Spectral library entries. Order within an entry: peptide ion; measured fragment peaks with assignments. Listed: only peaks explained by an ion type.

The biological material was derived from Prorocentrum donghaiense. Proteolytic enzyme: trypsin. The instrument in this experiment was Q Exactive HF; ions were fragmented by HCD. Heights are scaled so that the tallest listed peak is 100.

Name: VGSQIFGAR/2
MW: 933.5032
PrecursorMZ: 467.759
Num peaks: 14
101.071 58 imm Q
120.081 98 imm F
129.102 76 a2
157.097 46 b2
158.093 14 y1-NH3
175.119 100 y1
216.097 35 int. SQ
242.149 15 int. QI
303.177 42 y3
450.246 95 y4
563.328 81 y5
674.364 22 y6-NH3
778.417 32 y7
835.440 92 y8
Assignment confidence: confident, 99%

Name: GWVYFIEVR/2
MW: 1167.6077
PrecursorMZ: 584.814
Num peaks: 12
120.081 100 imm F
136.076 42 imm Y
158.092 7 y1-NH3
159.091 19 imm W
175.119 32 y1
216.113 29 a2
244.108 60 b2
274.186 16 y2
516.315 6 y4
663.382 16 y5
826.444 30 y6
925.519 14 y7
Assignment confidence: confident, 99%

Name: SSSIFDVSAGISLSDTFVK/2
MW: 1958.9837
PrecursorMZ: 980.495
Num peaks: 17
120.081 100 imm F
129.102 54 y1-H2O
130.086 26 y1-NH3
147.113 41 y1
242.148 12 int. AGI
244.093 51 b3-H2O
262.102 10 b3
329.180 11 int. SAGI
357.175 32 b4-H2O
494.293 10 y4
809.440 10 y7
896.465 30 y8
1066.566 34 y10
1137.602 12 y11
1224.650 60 y12
1438.721 22 y14
1585.842 18 y15
Assignment confidence: confident, 99%